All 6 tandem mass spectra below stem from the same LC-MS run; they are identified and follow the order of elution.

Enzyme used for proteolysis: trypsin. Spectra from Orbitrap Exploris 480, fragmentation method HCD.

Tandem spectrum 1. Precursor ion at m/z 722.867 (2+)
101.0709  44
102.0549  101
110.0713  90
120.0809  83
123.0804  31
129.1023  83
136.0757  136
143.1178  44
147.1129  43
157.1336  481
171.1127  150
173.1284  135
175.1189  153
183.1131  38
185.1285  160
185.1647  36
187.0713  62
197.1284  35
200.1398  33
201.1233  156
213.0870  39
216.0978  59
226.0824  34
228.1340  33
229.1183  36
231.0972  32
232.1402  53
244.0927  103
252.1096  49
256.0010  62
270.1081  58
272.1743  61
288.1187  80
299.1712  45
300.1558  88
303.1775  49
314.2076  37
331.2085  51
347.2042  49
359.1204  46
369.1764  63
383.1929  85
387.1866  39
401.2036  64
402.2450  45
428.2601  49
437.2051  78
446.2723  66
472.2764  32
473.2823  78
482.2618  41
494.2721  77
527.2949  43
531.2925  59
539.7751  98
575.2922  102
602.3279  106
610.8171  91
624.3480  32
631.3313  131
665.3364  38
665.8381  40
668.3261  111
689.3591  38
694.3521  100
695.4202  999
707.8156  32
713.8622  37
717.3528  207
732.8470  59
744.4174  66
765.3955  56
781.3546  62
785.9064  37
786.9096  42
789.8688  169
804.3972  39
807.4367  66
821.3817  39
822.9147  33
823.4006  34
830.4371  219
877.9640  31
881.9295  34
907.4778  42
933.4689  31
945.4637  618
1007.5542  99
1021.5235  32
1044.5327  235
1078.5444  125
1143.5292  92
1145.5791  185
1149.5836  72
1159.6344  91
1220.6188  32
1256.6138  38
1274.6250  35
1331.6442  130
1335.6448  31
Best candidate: IGETVDLDEAVQR, firm
Identified fragments:
m/z 945.4637: y8+
m/z 1044.5327: y9+
m/z 830.4371: y7+
m/z 717.3528: y6+
m/z 1145.5791: y10+
m/z 175.1189: y1+
m/z 171.1127: b2+
m/z 1331.6442: y12+
m/z 602.3279: y5+
m/z 102.0549: Imm-E
m/z 300.1558: b3+
m/z 383.1929: b4-H2O+
m/z 288.1187: int(GET)
m/z 473.2823: y4+
m/z 401.2036: b4+
m/z 270.1081: int(GET-H2O)
m/z 303.1775: y2+
m/z 299.1712: int(AVQ)
m/z 402.2450: y3+
m/z 143.1178: a2+
m/z 101.0709: Imm-Q
m/z 482.2618: b5-H2O+
m/z 387.1866: int(GETV)
m/z 1256.6138: y11-H2O+
m/z 713.8622: precursor-H2O++
m/z 1274.6250: y11+

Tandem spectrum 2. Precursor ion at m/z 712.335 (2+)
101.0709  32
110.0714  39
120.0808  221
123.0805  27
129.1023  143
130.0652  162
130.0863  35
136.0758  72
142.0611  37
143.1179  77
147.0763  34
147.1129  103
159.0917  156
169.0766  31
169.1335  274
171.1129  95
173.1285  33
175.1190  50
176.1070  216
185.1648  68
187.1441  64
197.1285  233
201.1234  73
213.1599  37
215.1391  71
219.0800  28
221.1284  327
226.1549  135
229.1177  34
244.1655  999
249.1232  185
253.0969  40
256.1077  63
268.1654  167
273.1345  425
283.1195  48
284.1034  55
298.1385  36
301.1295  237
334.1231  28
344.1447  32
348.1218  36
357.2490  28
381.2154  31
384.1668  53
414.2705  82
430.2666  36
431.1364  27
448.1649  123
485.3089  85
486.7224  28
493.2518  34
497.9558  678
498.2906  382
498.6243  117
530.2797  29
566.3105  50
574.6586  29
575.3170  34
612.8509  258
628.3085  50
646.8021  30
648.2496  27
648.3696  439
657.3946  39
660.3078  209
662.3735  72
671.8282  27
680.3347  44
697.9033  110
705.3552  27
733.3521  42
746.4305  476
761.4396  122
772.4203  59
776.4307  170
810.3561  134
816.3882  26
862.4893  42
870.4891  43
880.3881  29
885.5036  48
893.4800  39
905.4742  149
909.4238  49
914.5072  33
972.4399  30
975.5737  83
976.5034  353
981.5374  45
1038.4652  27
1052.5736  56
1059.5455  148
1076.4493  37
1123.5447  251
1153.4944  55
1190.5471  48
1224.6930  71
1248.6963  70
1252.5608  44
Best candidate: NWM[Oxidation]AEYQAGLPK, firm
Identified fragments:
m/z 244.1655: y2+
m/z 273.1345: a2+
m/z 976.5034: y9+
m/z 1123.5447: y10+
m/z 301.1295: b2+
m/z 776.4307: y7+
m/z 268.1654: int(GLP)
m/z 159.0917: Imm-W
m/z 905.4742: y8+
m/z 1059.5455: y10-CH4SO+
m/z 129.1023: y1-H2O+
m/z 226.1549: y2-H2O+
m/z 448.1649: b3+
m/z 147.1129: y1+
m/z 485.3089: y5+
m/z 414.2705: y4+
m/z 136.0758: Imm-Y
m/z 284.1034: b2-NH3+
m/z 384.1668: b3-CH4SO+
m/z 283.1195: b2-H2O+
m/z 680.3347: precursor-CH4SO++
m/z 348.1218: int(M[Oxidation]AE)
m/z 130.0863: y1-NH3+
m/z 101.0709: Imm-Q
m/z 646.8021: y11-NH3++
m/z 357.2490: y3+
m/z 431.1364: b3-NH3+
m/z 648.2496: b5+

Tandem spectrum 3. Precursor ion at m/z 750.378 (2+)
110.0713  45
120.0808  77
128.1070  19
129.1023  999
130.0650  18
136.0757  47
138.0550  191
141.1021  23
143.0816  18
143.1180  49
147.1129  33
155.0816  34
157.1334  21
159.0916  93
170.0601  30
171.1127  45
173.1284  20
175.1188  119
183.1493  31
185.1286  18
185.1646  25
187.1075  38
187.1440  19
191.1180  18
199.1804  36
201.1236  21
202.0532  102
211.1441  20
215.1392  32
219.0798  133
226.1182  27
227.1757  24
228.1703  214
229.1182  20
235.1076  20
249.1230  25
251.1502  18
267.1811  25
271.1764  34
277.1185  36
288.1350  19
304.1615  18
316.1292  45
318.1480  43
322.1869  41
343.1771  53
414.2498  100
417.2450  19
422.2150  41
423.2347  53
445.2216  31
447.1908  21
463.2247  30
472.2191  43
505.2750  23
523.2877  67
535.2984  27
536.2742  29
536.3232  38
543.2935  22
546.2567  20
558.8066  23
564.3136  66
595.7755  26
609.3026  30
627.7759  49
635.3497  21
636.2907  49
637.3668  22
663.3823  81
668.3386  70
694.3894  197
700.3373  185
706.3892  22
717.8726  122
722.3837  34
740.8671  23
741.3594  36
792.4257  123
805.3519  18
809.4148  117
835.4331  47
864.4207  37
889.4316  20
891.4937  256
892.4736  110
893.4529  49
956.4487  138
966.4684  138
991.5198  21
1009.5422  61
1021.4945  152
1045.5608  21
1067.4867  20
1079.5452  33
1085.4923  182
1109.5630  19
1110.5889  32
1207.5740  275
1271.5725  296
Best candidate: VKWEM[Oxidation]DGTLTFR selected as M+1, good
Identified fragments:
m/z 1271.5725: y10+
m/z 1207.5740: y10-CH4SO+
m/z 228.1703: b2+
m/z 694.3894: y6+
m/z 700.3373: y11++
m/z 1085.4923: y9+
m/z 1021.4945: y9-CH4SO+
m/z 956.4487: y8+
m/z 717.8726: precursor-CH4SO++
m/z 175.1188: y1+
m/z 809.4148: y7+
m/z 414.2498: b3+
m/z 159.0916: Imm-W
m/z 120.0808: Imm-F
m/z 668.3386: y11-CH4SO++
m/z 423.2347: y3+
m/z 627.7759: y10-NH3++
m/z 636.2907: y10++
m/z 322.1869: y2+
m/z 536.3232: y4+
m/z 741.3594: precursor-NH3++
m/z 740.8671: precursor-H2O++
m/z 543.2935: b4+
m/z 637.3668: y5+
m/z 1067.4867: y9-H2O+
m/z 211.1441: b2-NH3+
m/z 805.3519: b6+

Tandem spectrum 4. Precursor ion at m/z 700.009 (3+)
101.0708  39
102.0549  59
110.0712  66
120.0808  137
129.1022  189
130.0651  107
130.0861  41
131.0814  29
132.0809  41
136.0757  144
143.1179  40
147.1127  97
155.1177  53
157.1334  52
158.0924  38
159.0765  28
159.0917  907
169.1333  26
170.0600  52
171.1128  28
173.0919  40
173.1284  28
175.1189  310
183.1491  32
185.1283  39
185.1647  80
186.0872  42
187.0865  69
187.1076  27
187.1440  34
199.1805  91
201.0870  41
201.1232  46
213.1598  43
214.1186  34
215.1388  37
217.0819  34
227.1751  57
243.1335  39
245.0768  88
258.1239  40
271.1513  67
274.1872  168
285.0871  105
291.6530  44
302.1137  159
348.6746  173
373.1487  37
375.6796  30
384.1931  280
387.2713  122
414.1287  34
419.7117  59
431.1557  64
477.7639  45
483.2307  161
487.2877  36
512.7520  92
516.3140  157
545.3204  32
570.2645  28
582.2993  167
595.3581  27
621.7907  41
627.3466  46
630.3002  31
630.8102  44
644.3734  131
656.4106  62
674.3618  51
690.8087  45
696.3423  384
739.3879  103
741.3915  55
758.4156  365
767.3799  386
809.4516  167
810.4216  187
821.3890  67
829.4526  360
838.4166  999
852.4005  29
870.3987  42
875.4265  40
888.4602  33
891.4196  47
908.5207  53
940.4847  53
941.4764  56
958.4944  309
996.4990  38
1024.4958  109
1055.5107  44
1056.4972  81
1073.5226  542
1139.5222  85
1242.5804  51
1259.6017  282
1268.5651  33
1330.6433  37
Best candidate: RNPDVNAAWDEANQEIVR selected as M+1, firm
Identified fragments:
m/z 838.4166: b8+
m/z 159.0917: Imm-W
m/z 1073.5226: y9+
m/z 767.3799: b7+
m/z 696.3423: b6+
m/z 758.4156: y6+
m/z 829.4526: y7+
m/z 175.1189: y1+
m/z 958.4944: y8+
m/z 1259.6017: y10+
m/z 384.1931: b7++
m/z 810.4216: a8+
m/z 348.6746: b6++
m/z 274.1872: y2+
m/z 582.2993: b5+
m/z 483.2307: b4+
m/z 302.1137: int(WD)
m/z 516.3140: y4+
m/z 644.3734: y5+
m/z 387.2713: y3+
m/z 1024.4958: b9+
m/z 739.3879: a7+
m/z 512.7520: b9++
m/z 245.0768: int(DE)
m/z 1139.5222: b10+
m/z 1056.4972: y9-NH3+
m/z 185.1647: int(IV-CO)
m/z 271.1513: b2+
m/z 821.3890: b8-NH3+
m/z 431.1557: int(WDE)
m/z 102.0549: Imm-E
m/z 419.7117: b8++
m/z 941.4764: y8-NH3+
m/z 741.3915: y6-NH3+
m/z 940.4847: y8-H2O+
m/z 1242.5804: y10-NH3+
m/z 627.3466: y5-NH3+
m/z 1055.5107: y9-H2O+
m/z 291.6530: b5++
m/z 213.1598: int(IV)
m/z 186.0872: int(NA)
m/z 621.7907: y10-NH3++
m/z 201.0870: int(EA)
m/z 258.1239: int(AW)
m/z 173.0919: int(EA-CO)
m/z 243.1335: int(EI)
m/z 101.0708: Imm-Q
m/z 996.4990: a9+
m/z 158.0924: y1-NH3+
m/z 1330.6433: y11+
m/z 215.1388: int(EI-CO)
m/z 373.1487: int(AWD)
m/z 214.1186: int(VN)
m/z 217.0819: int(DE-CO)
m/z 1268.5651: b11+
m/z 630.3002: y10++
m/z 375.6796: b7-NH3++
m/z 570.2645: b10++

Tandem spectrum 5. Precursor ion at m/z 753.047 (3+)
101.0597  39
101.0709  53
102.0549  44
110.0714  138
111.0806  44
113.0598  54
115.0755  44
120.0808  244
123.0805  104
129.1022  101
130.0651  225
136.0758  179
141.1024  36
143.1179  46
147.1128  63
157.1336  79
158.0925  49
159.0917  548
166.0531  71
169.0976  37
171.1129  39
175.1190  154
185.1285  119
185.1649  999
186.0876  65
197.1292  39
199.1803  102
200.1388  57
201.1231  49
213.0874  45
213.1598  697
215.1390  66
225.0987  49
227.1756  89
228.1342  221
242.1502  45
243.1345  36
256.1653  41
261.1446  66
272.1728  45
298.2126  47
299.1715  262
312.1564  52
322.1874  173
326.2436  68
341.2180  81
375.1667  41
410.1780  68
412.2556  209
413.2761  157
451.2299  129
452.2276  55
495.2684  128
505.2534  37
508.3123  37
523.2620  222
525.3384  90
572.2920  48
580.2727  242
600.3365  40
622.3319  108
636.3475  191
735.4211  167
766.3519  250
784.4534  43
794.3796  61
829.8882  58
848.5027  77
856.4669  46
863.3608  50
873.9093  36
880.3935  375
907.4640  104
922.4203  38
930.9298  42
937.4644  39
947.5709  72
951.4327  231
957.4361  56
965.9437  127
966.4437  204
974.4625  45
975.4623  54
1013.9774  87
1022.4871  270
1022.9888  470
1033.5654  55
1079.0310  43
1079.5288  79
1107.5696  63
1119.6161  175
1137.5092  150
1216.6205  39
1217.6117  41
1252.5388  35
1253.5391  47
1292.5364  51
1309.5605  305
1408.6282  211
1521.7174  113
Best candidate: VLIANSHLVGDWANWEEFR selected as M+1, firm
Identified fragments:
m/z 185.1649: a2+
m/z 213.1598: b2+
m/z 159.0917: Imm-W
m/z 1022.9888: y17++ isotope
m/z 880.3935: y6+
m/z 1309.5605: y10+
m/z 1022.4871: y17++
m/z 299.1715: int(IAN)
m/z 766.3519: y5+
m/z 120.0808: Imm-F
m/z 580.2727: y4+
m/z 951.4327: y7+
m/z 1408.6282: y11+
m/z 412.2556: int(LIAN)
m/z 966.4437: y16++ isotope
m/z 1119.6161: b11+
m/z 322.1874: y2+
m/z 735.4211: b7+
m/z 175.1190: y1+
m/z 1137.5092: y8+
m/z 110.0714: Imm-H
m/z 451.2299: y3+
m/z 965.9437: y16++
m/z 185.1285: int(IA)
m/z 1521.7174: y12+
m/z 199.1803: int(LI-CO)
m/z 227.1756: int(LI)
m/z 1013.9774: y17-NH3++
m/z 1079.5288: y18++ isotope
m/z 157.1336: int(IA-CO)
m/z 848.5027: b8+
m/z 947.5709: b9+
m/z 326.2436: b3+
m/z 410.1780: int(ANSH)
m/z 186.0876: int(AN)
m/z 829.8882: y13++
m/z 957.4361: y16-NH3++
m/z 452.2276: int(NSHL)
m/z 1292.5364: y10-NH3+
m/z 863.3608: y6-NH3+
m/z 225.0987: int(SH)
m/z 158.0925: y1-NH3+
m/z 1253.5391: y9+ isotope
m/z 298.2126: int(LIA)
m/z 102.0549: Imm-E
m/z 1079.0310: y18++
m/z 375.1667: y5-NH3++
m/z 1252.5388: y9+

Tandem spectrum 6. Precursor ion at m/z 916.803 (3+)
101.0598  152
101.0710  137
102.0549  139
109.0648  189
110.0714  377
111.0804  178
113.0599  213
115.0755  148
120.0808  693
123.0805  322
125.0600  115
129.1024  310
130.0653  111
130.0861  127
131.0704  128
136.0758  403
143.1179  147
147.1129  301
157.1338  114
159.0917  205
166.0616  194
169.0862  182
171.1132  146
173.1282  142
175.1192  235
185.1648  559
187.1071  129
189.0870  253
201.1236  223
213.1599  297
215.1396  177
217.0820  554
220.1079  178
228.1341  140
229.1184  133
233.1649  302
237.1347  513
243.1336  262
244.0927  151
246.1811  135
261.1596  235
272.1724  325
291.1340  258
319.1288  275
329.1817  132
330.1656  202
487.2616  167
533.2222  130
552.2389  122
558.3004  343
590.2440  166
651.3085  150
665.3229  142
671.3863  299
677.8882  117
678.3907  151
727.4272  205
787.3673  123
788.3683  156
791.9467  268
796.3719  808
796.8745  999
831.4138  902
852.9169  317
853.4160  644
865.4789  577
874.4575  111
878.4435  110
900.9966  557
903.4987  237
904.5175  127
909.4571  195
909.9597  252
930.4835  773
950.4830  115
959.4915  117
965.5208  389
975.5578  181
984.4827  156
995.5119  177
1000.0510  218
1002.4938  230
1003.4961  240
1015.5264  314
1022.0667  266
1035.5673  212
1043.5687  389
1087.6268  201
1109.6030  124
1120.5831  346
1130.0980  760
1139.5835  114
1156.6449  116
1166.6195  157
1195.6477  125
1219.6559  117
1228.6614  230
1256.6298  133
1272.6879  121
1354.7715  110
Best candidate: VHAEDVHLTPTEFDLLVC[Carbamidomethyl]LANTPR selected as M+1, firm
Identified fragments:
m/z 796.8745: b14++ isotope
m/z 831.4138: y7+
m/z 796.3719: b14++
m/z 930.4835: y8+
m/z 120.0808: Imm-F
m/z 853.4160: b15++ isotope
m/z 237.1347: b2+
m/z 1043.5687: y9+
m/z 110.0714: Imm-H
m/z 558.3004: y5+
m/z 272.1724: y2+
m/z 852.9169: b15++
m/z 671.3863: y6+
m/z 909.9597: b16++ isotope
m/z 1003.4961: b9+ isotope
m/z 175.1192: y1+
m/z 1002.4938: b9+
m/z 909.4571: b16++
m/z 487.2616: y4+
m/z 590.2440: int(PTEFD)
m/z 788.3683: b7+
m/z 984.4827: b9-H2O+
m/z 651.3085: b6+
m/z 665.3229: b12++
m/z 102.0549: Imm-E
m/z 787.3673: b14-H2O++
m/z 552.2389: b5+
m/z 1156.6449: y10+